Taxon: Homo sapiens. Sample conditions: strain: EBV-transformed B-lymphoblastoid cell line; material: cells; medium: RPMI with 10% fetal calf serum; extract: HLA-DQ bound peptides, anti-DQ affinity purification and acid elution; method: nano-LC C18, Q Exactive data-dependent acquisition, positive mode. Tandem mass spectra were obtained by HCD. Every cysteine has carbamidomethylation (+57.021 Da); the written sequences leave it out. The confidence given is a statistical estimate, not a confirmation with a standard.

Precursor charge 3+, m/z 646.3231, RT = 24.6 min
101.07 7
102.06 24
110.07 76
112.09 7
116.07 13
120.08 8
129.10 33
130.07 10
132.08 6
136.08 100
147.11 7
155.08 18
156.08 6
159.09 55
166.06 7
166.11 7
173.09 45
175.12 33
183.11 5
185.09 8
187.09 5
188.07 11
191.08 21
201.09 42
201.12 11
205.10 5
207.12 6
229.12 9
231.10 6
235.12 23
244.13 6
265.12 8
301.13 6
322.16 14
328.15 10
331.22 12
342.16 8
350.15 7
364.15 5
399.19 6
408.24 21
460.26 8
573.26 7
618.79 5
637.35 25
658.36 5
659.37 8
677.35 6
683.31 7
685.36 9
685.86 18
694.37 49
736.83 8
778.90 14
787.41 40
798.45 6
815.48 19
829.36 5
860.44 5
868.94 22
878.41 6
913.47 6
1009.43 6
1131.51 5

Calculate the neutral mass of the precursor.
That works out to 1935.947 Da: (m/z − 1.00728) × 3.

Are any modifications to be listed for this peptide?
Yes, this peptide has deamidation on Q13.

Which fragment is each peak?
y1+ +R = 175.12; y2+ +R = 331.22; y2++ = 166.11; y3+ +Q(+0.98) = 460.26; y6+ +LLE = 815.48; y6++ = 408.24; y10++ = 637.35; y11++ +N = 694.37; y12++ +W = 787.41; y13++ +Y = 868.94; b2+ +AE = 201.09; b3+ +Y = 364.15; y5-NH3+ = 685.36; y6-NH3+ = 798.45; y7-NH3+ = 913.47; y11-NH3++ = 685.86; y12-NH3++ = 778.90; y13-NH3++ = 860.44; a2+ = 173.09; internal DL-CO = 201.12; internal DL = 229.12; internal KD = 244.13; internal WN = 301.13; internal YW-CO = 322.16; internal YW = 350.15; Imm-Q = 101.07; Imm-E = 102.06; Imm-R-NH3 = 112.09; Imm-Y = 136.08; Imm-W = 159.09

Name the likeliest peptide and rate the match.
1) AEYWNSQKDLLEQ(+0.98)RR (near certain, 99%)